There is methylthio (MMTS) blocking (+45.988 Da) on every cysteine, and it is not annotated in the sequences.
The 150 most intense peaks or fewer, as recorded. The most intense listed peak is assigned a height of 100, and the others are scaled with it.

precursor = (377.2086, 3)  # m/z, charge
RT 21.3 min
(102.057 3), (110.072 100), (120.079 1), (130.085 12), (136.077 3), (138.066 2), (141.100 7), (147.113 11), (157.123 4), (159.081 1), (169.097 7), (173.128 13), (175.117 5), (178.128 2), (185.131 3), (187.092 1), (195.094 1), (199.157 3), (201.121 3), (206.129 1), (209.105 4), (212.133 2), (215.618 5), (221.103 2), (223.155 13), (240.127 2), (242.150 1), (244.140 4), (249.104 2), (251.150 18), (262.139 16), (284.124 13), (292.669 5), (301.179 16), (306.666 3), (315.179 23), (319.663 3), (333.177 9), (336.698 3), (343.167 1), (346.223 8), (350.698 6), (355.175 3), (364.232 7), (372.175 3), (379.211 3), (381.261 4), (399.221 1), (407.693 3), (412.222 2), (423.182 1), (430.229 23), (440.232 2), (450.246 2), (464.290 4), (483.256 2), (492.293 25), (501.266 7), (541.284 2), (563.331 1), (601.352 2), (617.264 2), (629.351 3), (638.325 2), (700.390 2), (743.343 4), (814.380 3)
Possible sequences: {"HLLQHAPADK": "99%"}
Modified residues: none
Molecular formula: C50H80N16O14
Precursor error: -0.0 ppm
Share of listed intensity explained: 73%
Cleavages seen: 8 of 9
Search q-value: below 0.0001
Measured neutral mass: 1128.604 Da
Ions assigned: 110.072 (imm(H)); 492.293 (b4); 430.229 (y4); 315.179 (b5(2+)); 251.150 (b2); 262.139 (y2); 284.124 (int. PAD); 223.155 (a2); 130.085 (y1-NH3); 147.113 (y1); 333.177 (y3); 346.223 (b3-H2O); 169.097 (int. AP); 501.266 (y5); 364.232 (b3); 350.698 (b6(2+)); 215.618 (y4(2+)); 209.105 (int. HA); 379.211 (int. LQH); 306.666 (b5-NH3(2+)); 319.663 (y6(2+)); 629.351 (b5); 412.222 (y4-H2O); 700.390 (b6); 638.325 (y6); 601.352 (a5); 483.256 (y5-H2O); 450.246 (int. LQHA); 399.221 (b7(2+)); 242.150 (int. LQ)

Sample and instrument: The biological source of the sample is Gallus gallus. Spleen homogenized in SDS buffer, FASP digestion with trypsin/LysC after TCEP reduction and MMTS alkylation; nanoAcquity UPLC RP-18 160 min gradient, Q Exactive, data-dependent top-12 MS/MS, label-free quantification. Sample details: strain: specific-pathogen-free White Leghorn; material: spleen; time: 4 days post-infection. The sample was digested using trypsin. The instrument in this experiment was Q Exactive.